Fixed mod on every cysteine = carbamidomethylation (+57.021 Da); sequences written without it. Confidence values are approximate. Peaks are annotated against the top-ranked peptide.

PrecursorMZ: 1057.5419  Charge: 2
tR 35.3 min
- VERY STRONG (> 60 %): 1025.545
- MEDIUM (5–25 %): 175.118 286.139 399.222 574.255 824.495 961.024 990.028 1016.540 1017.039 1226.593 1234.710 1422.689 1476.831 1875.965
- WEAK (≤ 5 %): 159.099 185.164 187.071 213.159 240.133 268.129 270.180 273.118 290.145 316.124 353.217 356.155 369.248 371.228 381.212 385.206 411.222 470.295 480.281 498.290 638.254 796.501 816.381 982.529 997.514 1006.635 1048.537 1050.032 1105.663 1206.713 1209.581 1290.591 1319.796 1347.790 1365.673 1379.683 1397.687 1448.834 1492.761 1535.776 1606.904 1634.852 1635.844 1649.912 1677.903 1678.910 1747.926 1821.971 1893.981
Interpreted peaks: 175.118 = y1 +R, 290.145 = y2 +D, 638.254 = y5 +SNM(ox), 1290.591 = y11, 187.071 = b2 +EG, 286.139 = b3 +V, 399.222 = b4 +L, 498.290 = b5 +V, 824.495 = b8 +IGR, 1105.663 = b11 +PIA, 1234.710 = b12 +E, 1347.790 = b13 +I, 1476.831 = b14 +E, 1677.903 = b16 +SN, 273.118 = y2-NH3, 574.255 = y5-CH4SO, 816.381 = y7-CH4SO, 1226.593 = y11-CH4SO, 268.129 = b3-H2O, 381.212 = b4-H2O, 480.281 = b5-H2O, 1875.965 = b18-CH4SO, 371.228 = a4, 470.295 = a5, 796.501 = a8, 1206.713 = a12, 1319.796 = a13, 1448.834 = a14, 1649.912 = a16, 1025.545 = p-CH4SO++, 1048.537 = p-H2O++, 270.180 = internal GVL, 369.248 = internal GVLV, 411.222 = internal PIAE, 1678.910 = b16 13C
Hits:
1) EGVLVIGRPIAEIESNM(ox)DR (prob. 99%)
Modified residues: oxidation on M17
Formula: C89H152N26O31S
Calculated mass: 2113.0838 Da
Bonds covered: 12 of 18
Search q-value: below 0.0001
From protein: MotA/TolQ/ExbB proton channel (Fjoh_0460, A5FMS7)
Protein's organism: Flavobacterium johnsoniae
Stretches of unproven order: E1-G2, I6-R8, P9-A11, S15-N16

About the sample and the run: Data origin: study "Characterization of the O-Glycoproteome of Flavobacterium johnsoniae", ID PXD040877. The sample analysed here came from Flavobacterium johnsoniae UW101. Sample conditions: strain: UW101; material: soluble fraction; extract: SDS-PAGE gel bands, trypsin digest. Proteins were cut into peptides with trypsin. MS used: Orbitrap Fusion Lumos.